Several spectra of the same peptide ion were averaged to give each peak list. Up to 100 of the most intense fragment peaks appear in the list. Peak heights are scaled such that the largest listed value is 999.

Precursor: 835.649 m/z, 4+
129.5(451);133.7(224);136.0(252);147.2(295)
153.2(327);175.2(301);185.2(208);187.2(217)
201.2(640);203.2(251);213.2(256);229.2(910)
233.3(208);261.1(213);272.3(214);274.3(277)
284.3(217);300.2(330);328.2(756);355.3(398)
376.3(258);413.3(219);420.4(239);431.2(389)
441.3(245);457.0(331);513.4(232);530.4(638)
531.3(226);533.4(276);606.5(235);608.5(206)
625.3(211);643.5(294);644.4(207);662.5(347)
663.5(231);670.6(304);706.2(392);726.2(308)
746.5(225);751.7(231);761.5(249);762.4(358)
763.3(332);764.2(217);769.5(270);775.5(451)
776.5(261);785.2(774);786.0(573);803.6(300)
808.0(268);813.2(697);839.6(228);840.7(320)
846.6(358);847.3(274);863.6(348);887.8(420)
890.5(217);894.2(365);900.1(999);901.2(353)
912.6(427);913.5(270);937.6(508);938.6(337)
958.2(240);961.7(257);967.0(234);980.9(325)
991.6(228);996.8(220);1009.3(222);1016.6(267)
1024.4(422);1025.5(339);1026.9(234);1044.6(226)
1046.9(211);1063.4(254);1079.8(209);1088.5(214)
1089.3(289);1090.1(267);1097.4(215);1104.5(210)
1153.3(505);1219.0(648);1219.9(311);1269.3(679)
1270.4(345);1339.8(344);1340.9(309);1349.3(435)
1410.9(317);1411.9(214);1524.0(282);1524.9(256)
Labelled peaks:
- y1, 147.2
- a2, 175.2
- b2-H2O, 185.2
- b2, 203.2
- a3, 272.3
- b3, 300.2
- y3, 420.4
- b4, 431.2
- y7++, 457.0
- b5, 530.4
- b5 isotope, 531.3
- y4, 533.4
- y10++, 606.5
- b6-H2O, 625.3
- b6, 643.5
- y5, 662.5
- y12++, 670.6
- y20+++, 726.2
- y21+++, 769.5
- y6, 775.5
- y6 isotope, 776.5
- b7, 803.6
- y23+++, 846.6
- y16++, 887.8
- y24+++ or b16-H2O++, 900.1
- y7, 912.6
- y7 isotope, 913.5
- y25+++, 937.6
- y18++, 980.9
- y19++, 1024.4
- y28+++, 1046.9
- y20++, 1088.5
- y21++, 1153.3
- y22++, 1219.0
- y23++, 1269.3
- y12, 1339.8
- y12 isotope, 1340.9
- y24++, 1349.3
- y13, 1410.9
- y13 isotope, 1411.9
- y14, 1524.0
- y14 isotope, 1524.9
Candidate sequences:
  SDPMVLC(+57.02)TMEESGEHIIAGAGELHLEIC(+57.02)LK (99%)
Monoisotopic mass: 3338.5655 Da
Bonds covered: 22 of 29
Residues the ladder does not order: S1-D2, G13-E14, H15-I16, G19-A20, G21-L23, C28-L29

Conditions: Sample from Zea mays. Peptides were fragmented with HCD. Low-resolution MS/MS; allow 0.5 m/z on fragment masses.